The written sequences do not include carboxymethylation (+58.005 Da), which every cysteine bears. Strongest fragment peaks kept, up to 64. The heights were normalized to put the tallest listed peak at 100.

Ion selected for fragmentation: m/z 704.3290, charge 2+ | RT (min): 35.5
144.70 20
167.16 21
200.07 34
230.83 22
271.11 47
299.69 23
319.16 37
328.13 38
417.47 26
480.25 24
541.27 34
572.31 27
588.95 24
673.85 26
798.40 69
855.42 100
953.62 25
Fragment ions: 319.16 [y3] | 572.31 [y6] | 798.40 [y8] | 855.42 [y9] | 200.07 [b2] | 271.11 [b3] | 328.13 [b4] | 480.25 [int PEGPV]
Assignment: (+27.99)-GNAGPQGPEGPVGDK [probable, 90%]
Calculated monoisotopic mass: 1406.6426 Da
Share of listed intensity explained: 63%
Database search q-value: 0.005
Observed mass: 1406.643 Da

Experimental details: Sample: Mytilus edulis. The protease here was trypsin. These spectra were measured on Orbitrap Fusion.